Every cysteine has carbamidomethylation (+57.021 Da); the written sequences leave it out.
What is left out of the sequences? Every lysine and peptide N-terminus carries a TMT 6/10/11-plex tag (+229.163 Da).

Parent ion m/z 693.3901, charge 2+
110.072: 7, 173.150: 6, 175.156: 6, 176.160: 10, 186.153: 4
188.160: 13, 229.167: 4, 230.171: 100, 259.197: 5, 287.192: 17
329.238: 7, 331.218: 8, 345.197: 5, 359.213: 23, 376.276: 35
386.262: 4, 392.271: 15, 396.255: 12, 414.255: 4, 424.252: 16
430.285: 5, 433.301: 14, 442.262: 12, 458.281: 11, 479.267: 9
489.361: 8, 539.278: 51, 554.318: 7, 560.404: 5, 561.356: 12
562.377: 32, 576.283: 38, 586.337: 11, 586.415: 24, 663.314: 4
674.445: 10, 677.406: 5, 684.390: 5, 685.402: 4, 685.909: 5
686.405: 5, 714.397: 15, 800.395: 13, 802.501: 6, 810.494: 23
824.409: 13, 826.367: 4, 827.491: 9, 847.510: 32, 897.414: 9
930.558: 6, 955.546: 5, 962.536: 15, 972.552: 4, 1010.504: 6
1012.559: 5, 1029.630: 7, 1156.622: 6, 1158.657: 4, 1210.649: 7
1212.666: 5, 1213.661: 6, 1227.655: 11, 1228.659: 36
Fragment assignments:
376.28	y1
561.36	y3
674.45	y4
802.50	y5
962.54	y6
287.19	b1
424.25	b2
1010.50	b7
259.20	a1
396.26	a2
684.39	parent-H2O²⁺
110.07	immonium H
230.17	cleaved tag
Peptide: GHCQLGQK
Probability correct: 99%
Backbone bonds with an ion: 6 of 7 | Order not fixed by the main ion series: G6-Q7

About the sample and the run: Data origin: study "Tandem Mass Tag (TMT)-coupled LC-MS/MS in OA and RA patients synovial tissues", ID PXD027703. The biological source of the sample is Homo sapiens. Recorded for this sample: run type: fraction series; material: synovial tissue; mixed groups: rheumatoid arthritis pools and osteoarthritis pools; extract: high pH reversed-phase peptide fraction. Digest: trypsin. For these measurements the instrument was Q Exactive and fragmentation was done by HCD.